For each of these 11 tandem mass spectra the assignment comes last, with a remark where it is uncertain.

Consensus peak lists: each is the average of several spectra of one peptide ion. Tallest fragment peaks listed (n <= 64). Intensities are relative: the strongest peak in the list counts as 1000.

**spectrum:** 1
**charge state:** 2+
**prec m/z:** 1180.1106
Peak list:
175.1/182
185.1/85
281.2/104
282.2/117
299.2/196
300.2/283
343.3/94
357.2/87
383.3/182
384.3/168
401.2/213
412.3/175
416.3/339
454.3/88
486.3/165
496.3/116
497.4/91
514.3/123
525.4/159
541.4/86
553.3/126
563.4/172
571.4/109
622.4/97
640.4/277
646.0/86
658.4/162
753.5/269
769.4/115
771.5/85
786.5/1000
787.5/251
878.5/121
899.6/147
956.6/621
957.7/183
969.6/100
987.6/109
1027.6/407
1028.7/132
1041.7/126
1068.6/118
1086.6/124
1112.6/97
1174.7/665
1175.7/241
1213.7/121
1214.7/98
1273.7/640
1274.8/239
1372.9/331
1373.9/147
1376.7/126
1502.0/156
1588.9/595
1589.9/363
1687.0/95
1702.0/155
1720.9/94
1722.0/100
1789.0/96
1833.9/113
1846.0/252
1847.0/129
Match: PSDTLGSISEVVFAGLPSADQIR
Certainty: very high
Mods: none
Matched intensity: 79%
Annotation: {"786.5": "y7", "1174.7": "y11", "1273.7": "y12", "956.6": "y9", "1588.9": "y15", "1027.6": "y10", "1589.9": "y15+i", "416.3": "y3", "1372.9": "y13", "300.2": "b3", "640.4": "b7-H2O", "753.5": "b8-H2O", "1846.0": "y18", "787.5": "y7+i", "1175.7": "y11+i", "1274.8": "y12+i", "401.2": "b4", "957.7": "y9+i", "175.1": "y1", "383.3": "b4-H2O", "486.3": "a5", "658.4": "b7", "1502.0": "y14", "1702.0": "y16", "899.6": "y8", "1373.9": "y13+i", "1028.7": "y10+i", "1847.0": "y18+i", "553.3": "b6-H2O", "1086.6": "b11", "514.3": "b5", "1068.6": "b11-H2O", "282.2": "b3-H2O", "496.3": "b5-H2O", "769.4": "y7-NH3", "987.6": "b10", "571.4": "b6", "969.6": "b10-H2O", "1789.0": "y17", "771.5": "b8", "185.1": "b2"}

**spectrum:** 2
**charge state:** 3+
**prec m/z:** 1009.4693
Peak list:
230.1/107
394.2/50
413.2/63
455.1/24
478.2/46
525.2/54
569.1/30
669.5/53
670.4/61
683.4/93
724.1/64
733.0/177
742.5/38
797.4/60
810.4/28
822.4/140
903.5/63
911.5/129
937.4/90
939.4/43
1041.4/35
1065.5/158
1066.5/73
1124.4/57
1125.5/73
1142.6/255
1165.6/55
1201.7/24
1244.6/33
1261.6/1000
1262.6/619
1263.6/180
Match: NAPGNSQGAEDTPGSVALVPVQDDTQESSR
Certainty: high
Mods: none
Matched intensity: 73%
Annotation: {"1261.6": "y11", "1262.6": "y11+i", "1142.6": "b12", "733.0": "b16-H2O^2", "1065.5": "y9", "822.4": "y7", "683.4": "b15-H2O^2", "937.4": "y8", "1125.5": "b12-NH3", "1066.5": "y9+i", "797.4": "b9", "669.5": "b7", "478.2": "y4", "1041.4": "b11", "1244.6": "y11-NH3"}

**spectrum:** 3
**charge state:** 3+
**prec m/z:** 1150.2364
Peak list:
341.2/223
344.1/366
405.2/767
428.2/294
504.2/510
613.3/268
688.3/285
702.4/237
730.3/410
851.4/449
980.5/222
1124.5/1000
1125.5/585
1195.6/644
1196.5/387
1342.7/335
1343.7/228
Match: LPFVSSVPFFSPSSSPTLNDFAGSEYALVTER
Certainty: high
Mods: none
Matched intensity: 91%
Annotation: {"1124.5": "y10", "405.2": "y3", "1195.6": "y11", "1125.5": "y10+i", "504.2": "y4", "851.4": "y7", "730.3": "b7", "1196.5": "y11+i", "1342.7": "y12", "688.3": "y6", "613.3": "b6-H2O", "702.4": "a7", "1343.7": "y12+i", "341.2": "b3-NH3", "980.5": "y8"}

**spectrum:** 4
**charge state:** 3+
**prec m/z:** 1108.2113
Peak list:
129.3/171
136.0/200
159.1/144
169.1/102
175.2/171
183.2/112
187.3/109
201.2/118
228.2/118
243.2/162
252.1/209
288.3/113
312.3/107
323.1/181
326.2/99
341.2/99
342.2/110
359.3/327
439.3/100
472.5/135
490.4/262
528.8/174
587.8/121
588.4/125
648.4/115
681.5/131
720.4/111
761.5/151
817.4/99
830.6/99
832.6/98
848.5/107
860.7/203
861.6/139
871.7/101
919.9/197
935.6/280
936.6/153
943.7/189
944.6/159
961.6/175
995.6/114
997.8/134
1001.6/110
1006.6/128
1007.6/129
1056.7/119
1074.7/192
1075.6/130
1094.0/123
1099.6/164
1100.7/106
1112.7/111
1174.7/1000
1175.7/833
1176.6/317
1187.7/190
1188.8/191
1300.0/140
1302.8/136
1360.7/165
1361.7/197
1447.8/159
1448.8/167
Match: NHAPIDLVTLIN[Deamidated]INQSMSWPAASQTEMPSR
Certainty: moderate
Close rivals: NHAPIDLVTLININ[Deamidated]QSMSWPAASQTEMPSR (very low); NHAPIDLVTLININQ[Deamidated]SMSWPAASQTEMPSR (very low)
Annotation for the first candidate: {"1174.7": "y11", "1175.7": "y11+i", "359.3": "y3", "935.6": "y8", "490.4": "y4", "252.1": "b2", "860.7": "b8", "1074.7": "b10", "1187.7": "b11", "943.7": "b9-H2O", "323.1": "b3", "961.6": "b9", "175.2": "y1", "1448.8": "y13+i", "1360.7": "y12", "1447.8": "y13", "936.6": "y8+i", "761.5": "b7", "159.1": "imm W", "861.6": "b8+i", "1302.8": "b12", "1075.6": "b10+i", "1006.6": "y9", "1056.7": "b10-H2O", "648.4": "b6", "720.4": "y6", "848.5": "y7", "832.6": "a8"}

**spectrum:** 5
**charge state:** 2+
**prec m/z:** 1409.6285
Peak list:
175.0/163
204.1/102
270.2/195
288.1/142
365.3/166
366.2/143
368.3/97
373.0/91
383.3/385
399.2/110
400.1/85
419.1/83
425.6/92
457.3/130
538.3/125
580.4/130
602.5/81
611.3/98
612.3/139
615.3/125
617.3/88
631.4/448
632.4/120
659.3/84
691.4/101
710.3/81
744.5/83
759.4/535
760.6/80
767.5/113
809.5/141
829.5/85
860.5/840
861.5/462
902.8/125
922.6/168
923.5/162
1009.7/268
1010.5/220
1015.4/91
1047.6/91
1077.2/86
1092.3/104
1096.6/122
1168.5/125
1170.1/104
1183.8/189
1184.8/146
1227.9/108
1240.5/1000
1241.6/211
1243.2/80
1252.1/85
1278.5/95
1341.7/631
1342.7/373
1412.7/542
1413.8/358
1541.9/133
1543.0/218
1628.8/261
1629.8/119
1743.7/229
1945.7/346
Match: LISSIEETSDDSEATGSSSYQSSGGPAR
Certainty: very high
Mods: none
Matched intensity: 56%
Annotation: {"1240.5": "y13", "1341.7": "y14", "1412.7": "y15", "759.4": "y8", "631.4": "y7", "383.3": "b4-H2O", "1342.7": "y14+i", "1413.8": "y15+i", "1945.7": "y20", "1009.7": "y10", "1628.8": "y17", "1743.7": "y18", "1241.6": "y13+i", "1183.8": "y12", "922.6": "y9", "175.0": "y1", "1184.8": "y12+i", "1541.9": "y16", "457.3": "y5", "615.3": "a6", "1096.6": "y11", "632.4": "y7+i", "1629.8": "y17+i", "1047.6": "a10", "744.5": "a7"}

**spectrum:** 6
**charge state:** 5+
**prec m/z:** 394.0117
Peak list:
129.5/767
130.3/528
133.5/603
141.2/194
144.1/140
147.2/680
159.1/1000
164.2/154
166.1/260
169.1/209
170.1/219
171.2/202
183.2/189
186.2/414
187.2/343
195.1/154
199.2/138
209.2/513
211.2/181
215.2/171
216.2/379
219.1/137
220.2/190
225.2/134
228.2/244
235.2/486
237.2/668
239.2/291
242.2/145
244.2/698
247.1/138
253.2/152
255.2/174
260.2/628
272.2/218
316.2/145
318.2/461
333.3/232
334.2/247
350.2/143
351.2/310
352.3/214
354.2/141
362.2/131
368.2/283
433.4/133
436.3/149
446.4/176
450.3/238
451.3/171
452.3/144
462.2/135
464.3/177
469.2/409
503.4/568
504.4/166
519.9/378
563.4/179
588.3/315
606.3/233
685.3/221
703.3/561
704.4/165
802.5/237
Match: LNVHVVPHTHDDVGWLK
Certainty: very high
Mods: none
Matched intensity: 22%
Annotation: {"159.1": "imm W", "147.2": "y1", "260.2": "y2", "503.4": "y4", "228.2": "b2", "211.2": "b2-NH3", "563.4": "b5", "464.3": "b4", "446.4": "y3", "504.4": "y4+i", "242.2": "y2-H2O"}

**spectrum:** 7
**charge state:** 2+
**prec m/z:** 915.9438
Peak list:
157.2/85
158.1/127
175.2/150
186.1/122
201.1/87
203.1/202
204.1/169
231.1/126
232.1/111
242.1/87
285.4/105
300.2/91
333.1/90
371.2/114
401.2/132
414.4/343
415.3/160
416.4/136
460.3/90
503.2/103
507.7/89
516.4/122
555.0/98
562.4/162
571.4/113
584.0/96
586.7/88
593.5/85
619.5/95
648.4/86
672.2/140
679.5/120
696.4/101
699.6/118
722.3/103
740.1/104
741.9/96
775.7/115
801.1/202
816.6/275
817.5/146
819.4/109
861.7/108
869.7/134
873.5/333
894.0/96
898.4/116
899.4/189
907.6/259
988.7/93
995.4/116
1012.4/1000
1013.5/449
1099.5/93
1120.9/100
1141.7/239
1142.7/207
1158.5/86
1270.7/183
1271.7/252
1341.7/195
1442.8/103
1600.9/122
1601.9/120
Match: MVSATAEEPVHNAFTAR
Certainty: very high
Mods: none
Matched intensity: 45%
Annotation: {"1012.4": "y9", "1013.5": "y9+i", "816.6": "y7", "1141.7": "y10", "1142.7": "y10+i", "203.1": "a2", "801.1": "y15^2", "1341.7": "y12", "1270.7": "y11", "175.2": "y1", "817.5": "y7+i", "158.1": "y1-NH3", "231.1": "b2", "1600.9": "y15", "1601.9": "y15+i", "898.4": "b9-H2O or y8-NH3", "371.2": "b4-H2O", "571.4": "y10^2", "819.4": "b8", "1442.8": "y13", "300.2": "b3-H2O", "157.2": "y1-H2O"}

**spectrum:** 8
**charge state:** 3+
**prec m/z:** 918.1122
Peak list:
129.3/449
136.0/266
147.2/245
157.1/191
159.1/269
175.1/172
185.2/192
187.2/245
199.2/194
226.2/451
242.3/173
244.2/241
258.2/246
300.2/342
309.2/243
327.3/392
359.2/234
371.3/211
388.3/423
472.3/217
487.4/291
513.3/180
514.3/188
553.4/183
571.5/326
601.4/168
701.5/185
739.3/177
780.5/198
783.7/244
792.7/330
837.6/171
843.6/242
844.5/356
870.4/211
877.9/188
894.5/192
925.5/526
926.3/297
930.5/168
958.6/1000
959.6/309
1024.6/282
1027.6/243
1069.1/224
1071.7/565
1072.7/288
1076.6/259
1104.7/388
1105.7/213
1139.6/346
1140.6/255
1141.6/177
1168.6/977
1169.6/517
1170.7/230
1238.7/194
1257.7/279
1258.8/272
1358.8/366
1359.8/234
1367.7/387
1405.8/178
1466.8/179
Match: MANM[Oxidation]HGWGGPLPQ[Deamidated]TWLDDQLVLQK
Certainty: low
Close rivals: MANM[Oxidation]HGWGGPLPQTWLDDQ[Deamidated]LVLQK (very low); MAN[Deamidated]M[Oxidation]HGWGGPLPQTWLDDQLVLQK (very low); M[Oxidation]ANMHGWGGPLPQ[Deamidated]TWLDDQLVLQK (very low)
Annotation for the first candidate: {"958.6": "y8", "1168.6": "b11", "1071.7": "y9", "1169.6": "b11+i", "388.3": "y3", "1358.8": "y11", "844.5": "b7", "300.2": "b3-NH3", "792.7": "y13^2", "959.6": "y8+i", "487.4": "y4", "1072.7": "y9+i", "1257.7": "y10", "1258.8": "y10+i", "159.1": "imm W", "1076.6": "y19^2", "258.2": "y2-NH3", "147.2": "y1", "843.6": "y7", "244.2": "y4^2", "1359.8": "y11+i", "371.3": "y3-NH3", "185.2": "b2-H2O", "175.1": "a2", "601.4": "b5"}

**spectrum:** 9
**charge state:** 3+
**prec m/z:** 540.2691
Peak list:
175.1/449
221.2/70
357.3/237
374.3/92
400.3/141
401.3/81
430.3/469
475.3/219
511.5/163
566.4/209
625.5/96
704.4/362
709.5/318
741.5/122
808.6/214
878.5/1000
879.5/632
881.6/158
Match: LMM[Oxidation]HLVSSDDSLVR
Certainty: very low
Close rivals: LM[Oxidation]MHLVSSDDSLVR (very low)
Annotation for the first candidate: {"878.5": "y8", "879.5": "y8+i", "175.1": "y1", "704.4": "y6", "741.5": "b6", "374.3": "b3-H2O"}

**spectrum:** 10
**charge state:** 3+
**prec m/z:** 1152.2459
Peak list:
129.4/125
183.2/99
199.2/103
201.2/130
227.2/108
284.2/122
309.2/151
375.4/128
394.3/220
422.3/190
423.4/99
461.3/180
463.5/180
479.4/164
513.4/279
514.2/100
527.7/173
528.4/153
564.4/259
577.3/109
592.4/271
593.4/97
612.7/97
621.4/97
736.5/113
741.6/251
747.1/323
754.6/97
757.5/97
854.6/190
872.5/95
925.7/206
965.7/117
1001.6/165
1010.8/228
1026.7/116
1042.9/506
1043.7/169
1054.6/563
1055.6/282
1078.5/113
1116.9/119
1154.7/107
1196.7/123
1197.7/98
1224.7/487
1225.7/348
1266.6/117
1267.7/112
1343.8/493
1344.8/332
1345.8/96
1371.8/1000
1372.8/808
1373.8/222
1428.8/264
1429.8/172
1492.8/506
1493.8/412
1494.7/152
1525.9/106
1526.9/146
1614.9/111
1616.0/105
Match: RAGLDVELAEVAFPGPGLGLPEGMENVDM[Oxidation]VVEK
Certainty: very high
Mods: oxidation on M29
Matched intensity: 58%
Annotation: {"1371.8": "b13", "1372.8": "b13+i", "1054.6": "b10", "1042.9": "y20^2", "1492.8": "y13", "1343.8": "a13", "1224.7": "b12", "1493.8": "y13+i", "1225.7": "b12+i", "747.1": "y13^2", "1055.6": "b10+i", "513.4": "b5", "741.6": "b7", "925.7": "b9 or b19^2", "854.6": "b8", "463.5": "b9^2", "375.4": "y3", "965.7": "y18^2", "1266.6": "y11", "736.5": "y6", "1078.5": "y9", "1267.7": "y11+i", "577.3": "b11^2", "1525.9": "b15", "514.2": "b5+i", "621.4": "y5"}

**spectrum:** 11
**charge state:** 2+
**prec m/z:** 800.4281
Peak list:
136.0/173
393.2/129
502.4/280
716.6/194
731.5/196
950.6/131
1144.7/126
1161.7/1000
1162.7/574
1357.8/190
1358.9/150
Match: QNPVPNAYTLAINGK
Certainty: high
Mods: none
Matched intensity: 90%
Annotation: {"1161.7": "y11", "1162.7": "y11+i", "502.4": "y5", "716.6": "y7", "1357.8": "y13", "136.0": "imm Y", "1358.9": "y13+i", "950.6": "y9", "1144.7": "y11-NH3"}

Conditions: Material from Zea mays was analysed. Peptide fragmentation: HCD. Fragment masses are of low resolution, good to about 0.5 m/z.